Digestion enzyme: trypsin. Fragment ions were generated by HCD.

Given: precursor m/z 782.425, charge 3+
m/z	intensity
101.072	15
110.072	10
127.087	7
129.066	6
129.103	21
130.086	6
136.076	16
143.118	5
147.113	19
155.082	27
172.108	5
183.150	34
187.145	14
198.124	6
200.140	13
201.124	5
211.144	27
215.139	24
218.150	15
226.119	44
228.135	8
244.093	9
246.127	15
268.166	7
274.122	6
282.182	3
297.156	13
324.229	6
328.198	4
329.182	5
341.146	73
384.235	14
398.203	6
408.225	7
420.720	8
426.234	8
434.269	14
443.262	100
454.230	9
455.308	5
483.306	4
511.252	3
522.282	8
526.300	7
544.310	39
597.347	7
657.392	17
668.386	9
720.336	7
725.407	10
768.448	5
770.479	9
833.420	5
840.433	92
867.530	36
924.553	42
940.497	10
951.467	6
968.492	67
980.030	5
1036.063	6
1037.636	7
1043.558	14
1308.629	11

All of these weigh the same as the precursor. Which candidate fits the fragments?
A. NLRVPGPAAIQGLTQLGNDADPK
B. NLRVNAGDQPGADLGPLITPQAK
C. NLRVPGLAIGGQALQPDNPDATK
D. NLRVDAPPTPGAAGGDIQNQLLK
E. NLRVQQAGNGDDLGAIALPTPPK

NLRVNAGDQPGADLGPLITPQAK, listed as B.

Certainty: 99%
Ion assignments:
147.113 y1
218.150 y2
443.262 y4
544.310 y5
657.392 y6
770.479 y7
867.530 y8
434.269 y8++
924.553 y9
1037.636 y10
228.135 b2
384.235 b3
483.306 b4
597.347 b5
668.386 b6
725.407 b7
840.433 b8
420.720 b8++
968.492 b9
1308.629 b13
129.103 y1-H2O
130.086 y1-NH3
201.124 y2-NH3
328.198 y3-H2O
329.182 y3-NH3
426.234 y4-NH3
526.300 y5-H2O
951.467 b9-NH3
200.140 a2
455.308 a4
940.497 a9
127.087 int. PG-CO
129.066 int. AG
155.082 int. PG
183.150 int. PL-CO
187.145 int. IT-CO
198.124 int. QP-CO
211.144 int. PL
215.139 int. IT
226.119 int. QP
244.093 int. DQ
268.166 int. LGP
297.156 int. PQA
324.229 int. PLI
341.146 int. DQP
398.203 int. TPQA
454.230 int. PGADL
511.252 int. PGADLG
101.072 imm(Q)